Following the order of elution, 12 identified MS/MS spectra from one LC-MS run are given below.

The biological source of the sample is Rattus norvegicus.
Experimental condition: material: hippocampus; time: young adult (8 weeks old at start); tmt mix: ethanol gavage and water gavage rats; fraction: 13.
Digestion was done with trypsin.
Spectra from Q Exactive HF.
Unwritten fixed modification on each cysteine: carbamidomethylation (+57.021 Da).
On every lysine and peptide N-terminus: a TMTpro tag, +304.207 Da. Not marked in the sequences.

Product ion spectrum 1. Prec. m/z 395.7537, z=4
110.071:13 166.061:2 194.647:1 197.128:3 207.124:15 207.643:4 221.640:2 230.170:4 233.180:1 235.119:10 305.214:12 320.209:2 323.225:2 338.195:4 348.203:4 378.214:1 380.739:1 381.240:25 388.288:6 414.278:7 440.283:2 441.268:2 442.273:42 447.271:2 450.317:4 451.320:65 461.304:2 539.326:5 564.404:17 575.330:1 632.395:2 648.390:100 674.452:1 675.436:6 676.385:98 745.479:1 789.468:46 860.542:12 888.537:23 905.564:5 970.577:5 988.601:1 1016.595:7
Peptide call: HPHIVQLK
Confidence: high
Calculated mass: 1578.9855 Da | Bonds covered: 7 of 7
Marked peaks: 110.071 [imm. H]; 207.124 [internal-PH-28]; 221.640 [b1(2+)]; 235.119 [internal-PH]; 305.214 [cleaved tag]; 348.203 [internal-PHI]; 414.278 [a1]; 442.273 [b1]; 447.271 [internal-PHIV]; 451.320 [y1]; 539.326 [b2]; 564.404 [y2]; 575.330 [internal-PHIVQ]; 648.390 [a3]; 674.452 [y3-18]; 675.436 [y3-17]; 676.385 [b3]; 789.468 [b4]; 860.542 [a5]; 888.537 [b5]; 988.601 [a6]; 1016.595 [b6]

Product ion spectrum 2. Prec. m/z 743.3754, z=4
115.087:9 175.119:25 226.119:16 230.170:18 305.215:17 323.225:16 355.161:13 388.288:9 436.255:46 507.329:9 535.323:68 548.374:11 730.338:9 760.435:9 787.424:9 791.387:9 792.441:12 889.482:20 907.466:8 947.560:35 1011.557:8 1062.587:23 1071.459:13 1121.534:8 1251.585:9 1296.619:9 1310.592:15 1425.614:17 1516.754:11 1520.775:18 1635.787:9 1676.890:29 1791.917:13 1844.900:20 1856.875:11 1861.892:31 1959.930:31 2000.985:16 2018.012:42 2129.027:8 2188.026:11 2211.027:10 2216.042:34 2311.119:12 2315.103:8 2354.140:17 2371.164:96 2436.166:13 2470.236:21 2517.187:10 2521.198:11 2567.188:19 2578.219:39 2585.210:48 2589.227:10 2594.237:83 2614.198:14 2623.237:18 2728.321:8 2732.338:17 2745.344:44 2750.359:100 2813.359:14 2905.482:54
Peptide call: MVPQEPEDRLETDDQEM(+15.99)KR
Confidence: fairly high
Calculated mass: 2969.4720 Da | Bonds covered: 7 of 18
Marked peaks: 175.119 [y1]; 305.215 [cleaved tag]; 436.255 [b1]; 507.329 [a2]; 535.323 [b2]; 760.435 [b4]; 889.482 [b5]; 947.560 [y5-64]; 1011.557 [y5]; 1062.587 [y6-64]; 1676.890 [y11-64]; 1791.917 [y12-64]; 1844.900 [b13]; 1959.930 [b14]; 2018.012 [y14-64]; 2436.166 [y17]

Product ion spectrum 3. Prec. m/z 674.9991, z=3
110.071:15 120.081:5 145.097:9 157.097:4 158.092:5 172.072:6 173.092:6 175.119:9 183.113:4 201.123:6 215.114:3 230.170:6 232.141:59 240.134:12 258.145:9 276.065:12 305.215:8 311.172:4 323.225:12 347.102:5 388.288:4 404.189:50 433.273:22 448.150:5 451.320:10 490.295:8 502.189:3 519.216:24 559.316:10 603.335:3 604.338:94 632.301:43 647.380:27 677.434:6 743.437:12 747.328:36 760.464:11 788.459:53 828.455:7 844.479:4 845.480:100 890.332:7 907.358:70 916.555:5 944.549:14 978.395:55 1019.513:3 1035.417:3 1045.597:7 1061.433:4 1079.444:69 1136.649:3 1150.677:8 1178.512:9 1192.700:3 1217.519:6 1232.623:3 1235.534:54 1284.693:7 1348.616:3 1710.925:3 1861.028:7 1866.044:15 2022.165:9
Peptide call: QGNAIGVTACDIDGDGR
Confidence: high
Calculated mass: 2021.9761 Da | Bonds covered: 15 of 16
Marked peaks: 145.097 [internal-TA-28]; 157.097 [internal-GV]; 158.092 [y1-17]; 172.072 [internal-GN]; 173.092 [internal-TA]; 175.119 [y1]; 183.113 [internal-VT-18]; 201.123 [internal-VT]; 215.114 [y2-17]; 232.141 [y2]; 240.134 [internal-GVT-18]; 258.145 [internal-GVT]; 276.065 [internal-CD]; 305.215 [cleaved tag]; 347.102 [internal-ACD]; 404.189 [y4]; 433.273 [b1]; 448.150 [internal-TACD]; 490.295 [b2]; 502.189 [y5-17]; 519.216 [y5]; 604.338 [b3]; 632.301 [y6]; 747.328 [y7]; 760.464 [a5]; 788.459 [b5]; 828.455 [b6-17]; 845.480 [b6]; 890.332 [y8-17]; 907.358 [y8]; 916.555 [a7]; 944.549 [b7]; 978.395 [y9]; 1045.597 [b8]; 1061.433 [y10-18]; 1079.444 [y10]; 1178.512 [y11]; 1217.519 [y12-18]; 1235.534 [y12]; 1348.616 [y13]

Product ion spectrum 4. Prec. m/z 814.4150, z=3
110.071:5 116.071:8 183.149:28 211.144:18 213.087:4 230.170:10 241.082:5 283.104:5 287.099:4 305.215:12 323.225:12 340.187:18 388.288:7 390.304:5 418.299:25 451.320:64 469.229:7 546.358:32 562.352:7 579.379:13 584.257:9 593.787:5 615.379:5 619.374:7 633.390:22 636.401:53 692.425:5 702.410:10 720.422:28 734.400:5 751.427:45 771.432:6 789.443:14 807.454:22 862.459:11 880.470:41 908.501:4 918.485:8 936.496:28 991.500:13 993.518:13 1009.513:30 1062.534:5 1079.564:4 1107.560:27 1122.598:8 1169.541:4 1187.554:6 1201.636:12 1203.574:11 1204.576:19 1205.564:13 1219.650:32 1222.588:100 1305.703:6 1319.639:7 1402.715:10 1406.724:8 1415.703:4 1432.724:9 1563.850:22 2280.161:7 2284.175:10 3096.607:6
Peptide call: LQSSSEGNDPLEEDGQK
Confidence: high
Calculated mass: 2440.2215 Da | Bonds covered: 16 of 16
Marked peaks: 183.149 [internal-PL-28]; 211.144 [internal-PL]; 213.087 [internal-DP]; 287.099 [internal-GND]; 305.215 [cleaved tag]; 340.187 [internal-PLE]; 390.304 [a1]; 418.299 [b1]; 451.320 [y1]; 469.229 [internal-PLEE]; 546.358 [b2]; 562.352 [y2-17]; 579.379 [y2]; 584.257 [internal-PLEED]; 615.379 [b3-18]; 619.374 [y3-17]; 633.390 [b3]; 636.401 [y3]; 692.425 [a4]; 702.410 [b4-18]; 720.422 [b4]; 734.400 [y4-17]; 751.427 [y4]; 789.443 [b5-18]; 807.454 [b5]; 862.459 [y5-18]; 880.470 [y5]; 908.501 [a6]; 918.485 [b6-18]; 936.496 [b6]; 991.500 [y6-18]; 993.518 [b7]; 1009.513 [y6]; 1079.564 [a8]; 1107.560 [b8]; 1122.598 [y7]; 1201.636 [y8-18]; 1204.576 [b9-18]; 1205.564 [b9-17]; 1219.650 [y8]; 1222.588 [b9]; 1319.639 [b10]; 1415.703 [b11-17]; 1432.724 [b11]

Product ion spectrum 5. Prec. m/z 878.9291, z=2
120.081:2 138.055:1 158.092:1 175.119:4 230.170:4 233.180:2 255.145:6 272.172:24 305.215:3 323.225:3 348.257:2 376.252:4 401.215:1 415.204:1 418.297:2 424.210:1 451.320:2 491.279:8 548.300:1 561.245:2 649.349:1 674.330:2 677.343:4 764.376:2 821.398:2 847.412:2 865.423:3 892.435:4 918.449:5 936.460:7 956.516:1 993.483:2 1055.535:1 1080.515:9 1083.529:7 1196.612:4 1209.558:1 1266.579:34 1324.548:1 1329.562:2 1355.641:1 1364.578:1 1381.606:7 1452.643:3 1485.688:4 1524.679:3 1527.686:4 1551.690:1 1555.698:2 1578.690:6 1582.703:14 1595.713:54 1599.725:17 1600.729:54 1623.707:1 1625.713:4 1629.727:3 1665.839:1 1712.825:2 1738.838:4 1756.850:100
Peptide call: ADGESTAFLCEPR
Confidence: high
Calculated mass: 1755.8422 Da | Bonds covered: 12 of 12
Marked peaks: 120.081 [imm. F]; 158.092 [y1-17]; 175.119 [y1]; 255.145 [y2-17]; 272.172 [y2]; 305.215 [cleaved tag]; 348.257 [a1]; 376.252 [b1]; 401.215 [y3]; 491.279 [b2]; 548.300 [b3]; 561.245 [y4]; 649.349 [a4]; 674.330 [y5]; 677.343 [b4]; 764.376 [b5]; 821.398 [y6]; 847.412 [b6-18]; 865.423 [b6]; 892.435 [y7]; 918.449 [b7-18]; 936.460 [b7]; 993.483 [y8]; 1055.535 [a8]; 1080.515 [y9]; 1083.529 [b8]; 1196.612 [b9]; 1209.558 [y10]; 1266.579 [y11]; 1364.578 [y12-17]; 1381.606 [y12]; 1485.688 [b11]; 1756.850 [prec]

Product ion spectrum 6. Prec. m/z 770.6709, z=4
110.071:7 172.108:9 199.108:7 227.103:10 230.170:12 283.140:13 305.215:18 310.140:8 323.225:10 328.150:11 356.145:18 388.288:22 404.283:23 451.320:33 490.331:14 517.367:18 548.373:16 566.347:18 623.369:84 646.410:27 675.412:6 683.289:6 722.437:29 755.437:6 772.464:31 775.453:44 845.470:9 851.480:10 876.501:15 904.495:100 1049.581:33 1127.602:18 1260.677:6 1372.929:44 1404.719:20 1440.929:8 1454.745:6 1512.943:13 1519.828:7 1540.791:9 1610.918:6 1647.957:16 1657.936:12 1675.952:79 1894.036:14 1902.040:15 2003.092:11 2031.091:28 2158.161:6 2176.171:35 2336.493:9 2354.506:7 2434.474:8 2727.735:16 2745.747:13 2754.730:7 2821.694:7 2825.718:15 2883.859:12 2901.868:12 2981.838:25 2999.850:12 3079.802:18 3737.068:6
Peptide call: VLEEEPGQGKPEEPTEVGDK
Confidence: high
Calculated mass: 3078.6543 Da | Bonds covered: 14 of 19
Marked peaks: 199.108 [internal-PT]; 227.103 [internal-EP]; 283.140 [internal-PGQ]; 305.215 [cleaved tag]; 310.140 [internal-EPT-18]; 328.150 [internal-EPT]; 356.145 [internal-EEP]; 404.283 [b1]; 451.320 [y1]; 490.331 [internal-GK]; 517.367 [b2]; 566.347 [y2]; 623.369 [y3]; 646.410 [b3]; 675.412 [internal-GQGK]; 683.289 [internal-PEEPTE]; 722.437 [y4]; 772.464 [internal-PGQGK]; 775.453 [b4]; 851.480 [y5]; 876.501 [a5]; 904.495 [b5]; 1049.581 [y7]; 1404.719 [y10]; 1647.957 [a10]; 1657.936 [b10-18]; 1675.952 [b10]; 1894.036 [y12]; 1902.040 [b12]; 2003.092 [a13]; 2031.091 [b13]; 2158.161 [y15-18]; 2176.171 [y15]

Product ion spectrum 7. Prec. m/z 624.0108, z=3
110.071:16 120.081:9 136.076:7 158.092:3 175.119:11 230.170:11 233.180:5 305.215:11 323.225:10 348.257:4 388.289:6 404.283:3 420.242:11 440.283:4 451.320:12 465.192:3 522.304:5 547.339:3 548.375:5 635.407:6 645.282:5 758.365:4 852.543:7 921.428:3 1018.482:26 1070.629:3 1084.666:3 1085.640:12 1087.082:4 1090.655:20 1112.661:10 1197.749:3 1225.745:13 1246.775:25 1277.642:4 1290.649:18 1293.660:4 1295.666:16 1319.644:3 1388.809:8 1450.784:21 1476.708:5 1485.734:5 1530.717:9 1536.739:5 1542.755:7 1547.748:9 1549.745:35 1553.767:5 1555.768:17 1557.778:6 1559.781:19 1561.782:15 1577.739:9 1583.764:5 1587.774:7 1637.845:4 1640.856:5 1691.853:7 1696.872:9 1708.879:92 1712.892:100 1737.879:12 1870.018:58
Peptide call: DKPYLYCFR
Confidence: high
Calculated mass: 1869.0104 Da | Bonds covered: 7 of 8
Marked peaks: 120.081 [imm. F]; 136.076 [imm. Y]; 158.092 [y1-17]; 175.119 [y1]; 305.215 [cleaved tag]; 420.242 [b1]; 465.192 [y3-17]; 645.282 [y4]; 758.365 [y5]; 852.543 [b2]; 921.428 [y6]; 1018.482 [y7]; 1084.666 [a4]; 1112.661 [b4]; 1197.749 [a5]; 1225.745 [b5]; 1388.809 [b6]; 1450.784 [y8]; 1870.018 [prec]

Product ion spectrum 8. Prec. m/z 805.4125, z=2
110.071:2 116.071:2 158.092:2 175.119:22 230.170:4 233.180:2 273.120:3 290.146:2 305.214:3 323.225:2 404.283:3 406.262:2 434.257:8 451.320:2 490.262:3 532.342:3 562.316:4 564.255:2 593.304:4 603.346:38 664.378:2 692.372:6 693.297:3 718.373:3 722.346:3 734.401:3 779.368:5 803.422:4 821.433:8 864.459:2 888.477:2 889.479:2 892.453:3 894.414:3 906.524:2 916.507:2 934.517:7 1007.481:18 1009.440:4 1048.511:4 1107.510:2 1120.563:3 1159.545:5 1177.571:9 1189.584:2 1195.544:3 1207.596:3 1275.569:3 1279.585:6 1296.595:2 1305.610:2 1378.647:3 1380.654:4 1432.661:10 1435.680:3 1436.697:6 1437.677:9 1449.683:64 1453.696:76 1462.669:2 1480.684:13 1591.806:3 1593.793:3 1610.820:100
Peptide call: EQCGLDLSIDR
Confidence: high
Calculated mass: 1608.8102 Da | Bonds covered: 10 of 10
Marked peaks: 158.092 [y1-17]; 175.119 [y1]; 273.120 [y2-17]; 290.146 [y2]; 305.214 [cleaved tag]; 406.262 [a1]; 434.257 [b1]; 490.262 [y4]; 562.316 [b2]; 603.346 [y5]; 718.373 [y6]; 722.346 [b3]; 779.368 [b4]; 864.459 [a5]; 888.477 [y8]; 892.453 [b5]; 1007.481 [b6]; 1048.511 [y9]; 1120.563 [b7]; 1159.545 [y10-17]; 1189.584 [b8-18]; 1207.596 [b8]

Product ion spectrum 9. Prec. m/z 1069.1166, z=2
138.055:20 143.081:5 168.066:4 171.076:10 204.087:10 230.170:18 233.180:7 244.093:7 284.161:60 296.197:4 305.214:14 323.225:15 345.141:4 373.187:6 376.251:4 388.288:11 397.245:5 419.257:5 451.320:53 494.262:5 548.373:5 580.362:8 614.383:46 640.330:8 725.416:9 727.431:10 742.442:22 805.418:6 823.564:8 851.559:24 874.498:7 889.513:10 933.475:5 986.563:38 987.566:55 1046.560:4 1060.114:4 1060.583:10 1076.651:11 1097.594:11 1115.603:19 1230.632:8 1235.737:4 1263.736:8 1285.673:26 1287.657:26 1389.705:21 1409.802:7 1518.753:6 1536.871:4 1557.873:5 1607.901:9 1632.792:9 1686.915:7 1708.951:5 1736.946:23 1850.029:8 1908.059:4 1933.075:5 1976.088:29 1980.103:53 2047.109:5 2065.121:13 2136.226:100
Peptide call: NKPEWFFEK
Confidence: high
Calculated mass: 2136.2189 Da | Bonds covered: 7 of 8
Marked peaks: 305.214 [cleaved tag]; 419.257 [b1]; 451.320 [y1]; 580.362 [y2]; 727.431 [y3]; 823.564 [a2]; 851.559 [b2]; 874.498 [y4]; 1060.114 [prec-18(2+)]; 1060.583 [y5]; 1235.737 [a5]; 1263.736 [b5]; 1557.873 [b7]; 1686.915 [b8]

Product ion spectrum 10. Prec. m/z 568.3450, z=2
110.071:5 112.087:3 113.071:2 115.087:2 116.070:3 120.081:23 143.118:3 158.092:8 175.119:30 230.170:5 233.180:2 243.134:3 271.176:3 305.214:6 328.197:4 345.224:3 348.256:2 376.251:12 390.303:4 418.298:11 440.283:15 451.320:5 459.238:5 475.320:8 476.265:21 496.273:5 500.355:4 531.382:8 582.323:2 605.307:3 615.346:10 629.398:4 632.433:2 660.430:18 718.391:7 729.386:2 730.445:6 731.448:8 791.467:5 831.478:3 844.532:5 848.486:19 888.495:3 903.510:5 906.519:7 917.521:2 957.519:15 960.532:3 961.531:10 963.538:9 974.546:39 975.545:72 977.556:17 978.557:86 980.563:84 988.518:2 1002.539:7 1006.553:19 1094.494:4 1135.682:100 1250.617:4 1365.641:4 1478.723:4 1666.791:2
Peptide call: LLEMGLR
Confidence: high
Calculated mass: 1134.6756 Da | Bonds covered: 6 of 6
Marked peaks: 112.087 [imm. R-17]; 158.092 [y1-17]; 175.119 [y1]; 271.176 [y2-17]; 305.214 [cleaved tag]; 328.197 [y3-17]; 345.224 [y3]; 390.303 [a1]; 418.298 [b1]; 459.238 [y4-17]; 476.265 [y4]; 531.382 [b2]; 605.307 [y5]; 632.433 [a3]; 660.430 [b3]; 718.391 [y6]; 791.467 [b4]; 848.486 [b5]; 1135.682 [prec]

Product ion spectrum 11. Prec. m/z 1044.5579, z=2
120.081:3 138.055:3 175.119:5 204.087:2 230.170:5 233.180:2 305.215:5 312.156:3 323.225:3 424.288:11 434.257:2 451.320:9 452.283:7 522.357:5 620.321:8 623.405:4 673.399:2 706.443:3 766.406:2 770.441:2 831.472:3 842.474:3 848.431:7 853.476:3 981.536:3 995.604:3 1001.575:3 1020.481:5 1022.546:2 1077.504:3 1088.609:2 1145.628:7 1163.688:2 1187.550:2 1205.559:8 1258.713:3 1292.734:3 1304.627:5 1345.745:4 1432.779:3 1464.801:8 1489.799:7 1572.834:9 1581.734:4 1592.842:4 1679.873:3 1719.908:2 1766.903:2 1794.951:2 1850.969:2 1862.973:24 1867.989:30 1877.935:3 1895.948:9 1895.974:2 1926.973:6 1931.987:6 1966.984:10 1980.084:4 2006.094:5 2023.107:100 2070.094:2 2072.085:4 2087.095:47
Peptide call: FM(+15.99)GSSLGSGLGTLGNTIR
Confidence: fairly high
Calculated mass: 2087.1006 Da | Bonds covered: 11 of 17
Marked peaks: 120.081 [imm. F]; 175.119 [y1]; 305.215 [cleaved tag]; 424.288 [a1]; 452.283 [b1]; 673.399 [y6]; 766.406 [b5-64]; 831.472 [y8]; 1001.575 [y10]; 1088.609 [y11]; 1145.628 [y12]; 1258.713 [y13]; 1345.745 [y14]; 1432.779 [y15]; 1464.801 [b13-64]; 1489.799 [y16]; 1572.834 [y17-64]; 1895.974 [b17-18]

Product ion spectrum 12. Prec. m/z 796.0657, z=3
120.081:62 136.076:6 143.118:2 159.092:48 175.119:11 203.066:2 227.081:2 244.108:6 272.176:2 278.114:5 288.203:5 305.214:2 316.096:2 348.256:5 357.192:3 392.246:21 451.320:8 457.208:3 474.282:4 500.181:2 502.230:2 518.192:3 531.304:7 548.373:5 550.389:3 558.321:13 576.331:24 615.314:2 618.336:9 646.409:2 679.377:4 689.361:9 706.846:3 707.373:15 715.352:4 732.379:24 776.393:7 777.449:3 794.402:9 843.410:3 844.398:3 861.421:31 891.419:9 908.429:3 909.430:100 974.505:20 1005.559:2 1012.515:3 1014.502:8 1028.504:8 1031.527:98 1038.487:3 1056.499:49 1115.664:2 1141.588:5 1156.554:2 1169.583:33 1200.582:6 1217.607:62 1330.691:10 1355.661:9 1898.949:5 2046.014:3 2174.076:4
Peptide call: SPSMSDFLWGLENSGWLR
Confidence: high
Calculated mass: 2385.1748 Da | Bonds covered: 16 of 17
Marked peaks: 120.081 [imm. F]; 159.092 [imm. W]; 175.119 [y1]; 203.066 [internal-SD]; 244.108 [internal-WG]; 288.203 [y2]; 305.214 [cleaved tag]; 357.192 [internal-LWG]; 392.246 [b1]; 474.282 [y3]; 518.192 [internal-PSMSD]; 531.304 [y4]; 558.321 [b3-18]; 576.331 [b3]; 618.336 [y5]; 679.377 [a4]; 689.361 [b4-18]; 707.373 [b4]; 715.352 [y6-17]; 732.379 [y6]; 776.393 [b5-18]; 794.402 [b5]; 843.410 [y7-18]; 844.398 [y7-17]; 861.421 [y7]; 891.419 [b6-18]; 909.430 [b6]; 974.505 [y8]; 1014.502 [y9-17]; 1028.504 [a7]; 1031.527 [y9]; 1038.487 [b7-18]; 1056.499 [b7]; 1141.588 [a8]; 1169.583 [b8]; 1200.582 [y10-17]; 1217.607 [y10]; 1330.691 [y11]; 1355.661 [b9]